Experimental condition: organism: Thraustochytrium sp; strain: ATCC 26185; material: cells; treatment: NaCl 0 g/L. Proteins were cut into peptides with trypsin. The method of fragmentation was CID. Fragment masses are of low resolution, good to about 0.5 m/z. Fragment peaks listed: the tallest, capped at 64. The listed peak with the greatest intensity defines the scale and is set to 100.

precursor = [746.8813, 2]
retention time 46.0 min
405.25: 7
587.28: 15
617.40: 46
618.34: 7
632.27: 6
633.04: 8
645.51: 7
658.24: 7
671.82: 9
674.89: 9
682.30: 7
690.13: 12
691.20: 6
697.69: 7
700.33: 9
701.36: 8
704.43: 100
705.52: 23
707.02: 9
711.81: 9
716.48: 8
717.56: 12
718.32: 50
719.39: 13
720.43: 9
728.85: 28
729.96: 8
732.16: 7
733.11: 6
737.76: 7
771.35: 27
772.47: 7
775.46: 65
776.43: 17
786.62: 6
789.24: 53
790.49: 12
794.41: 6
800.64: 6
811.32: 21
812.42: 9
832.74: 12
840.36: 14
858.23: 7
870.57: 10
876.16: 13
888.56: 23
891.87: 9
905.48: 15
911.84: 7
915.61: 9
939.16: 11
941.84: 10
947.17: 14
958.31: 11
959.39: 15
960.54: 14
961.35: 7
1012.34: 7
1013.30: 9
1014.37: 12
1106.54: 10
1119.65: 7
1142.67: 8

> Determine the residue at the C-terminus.
R, that is, arginine.

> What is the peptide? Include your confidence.
TGEVFAIASPDVMR (prob. 99%)

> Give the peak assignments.
405.25 (y3) | 587.28 (b6-H2O) | 617.40 (y5) | 618.34 (y5 isotope) | 700.33 (b7-H2O) | 704.43 (y6) | 705.52 (y6 isotope) | 718.32 (b7) | 719.39 (b7 isotope) | 771.35 (b8-H2O) | 772.47 (b8-H2O isotope) | 775.46 (y7) | 776.43 (y7 isotope) | 789.24 (b8) | 888.56 (y8) | 959.39 (y9) | 1106.54 (y10)

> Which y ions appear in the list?
y3, y5, y6, y7, y8, y9 and y10.

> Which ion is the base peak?
You are looking at y6 at m/z 704.43, which corresponds to the last 6 residues (SPDVMR), charge 1+.